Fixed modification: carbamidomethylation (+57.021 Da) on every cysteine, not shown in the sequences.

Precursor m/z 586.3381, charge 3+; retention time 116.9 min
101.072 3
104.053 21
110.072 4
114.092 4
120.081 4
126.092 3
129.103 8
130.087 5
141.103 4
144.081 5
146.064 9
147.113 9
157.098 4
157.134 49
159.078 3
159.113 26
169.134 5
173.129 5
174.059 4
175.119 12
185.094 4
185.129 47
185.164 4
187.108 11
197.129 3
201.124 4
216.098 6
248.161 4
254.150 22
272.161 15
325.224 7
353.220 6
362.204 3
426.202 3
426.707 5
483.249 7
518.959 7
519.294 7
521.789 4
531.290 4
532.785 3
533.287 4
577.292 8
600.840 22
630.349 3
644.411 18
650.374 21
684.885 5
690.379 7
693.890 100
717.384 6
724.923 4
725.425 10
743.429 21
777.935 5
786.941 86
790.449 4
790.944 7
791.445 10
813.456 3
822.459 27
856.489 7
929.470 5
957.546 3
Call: LASVSVSRTPDGSLLVR
Estimated confidence: high
Calculated monoisotopic mass: 1755.9843 Da
Intensity explained: 70%
Backbone bonds with an ion: 10 of 16
Protein: IgGFc-binding protein (FCGBP, Q9Y6R7)
Order not shown by the fragments: S7-R8, P10-D11, G12-V16
Explained peaks: y1 (175.119) | y6 (644.411) | y8 (856.489) | y9 (957.546) | y11^2 (600.840) | y12^2 (650.374) | y13^2 (693.890) | y14^2 (743.429) | y15^2 (786.941) | y16^2 (822.459) | b2 (185.129) | b3 (272.161) | y13-H2O^2 (684.885) | y15-H2O^2 (777.935) | y16-H2O^2 (813.456) | b3-H2O (254.150) | b4-H2O (353.220) | b12-NH3^2 (577.292) | a2 (157.134) | internal AS (159.078) | internal SV-CO (159.113) | internal SL-CO (173.129) | internal SV (187.108) | internal SL (201.124)

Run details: This sample is of Homo sapiens origin. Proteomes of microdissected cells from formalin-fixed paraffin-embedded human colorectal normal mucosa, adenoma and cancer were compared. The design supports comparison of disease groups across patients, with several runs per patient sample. Sample details: material: colorectal tissue, microdissected cells (FFPE); clinical group: cancer. Peptides were produced with trypsin as the protease. For these spectra the fragmentation method was HCD.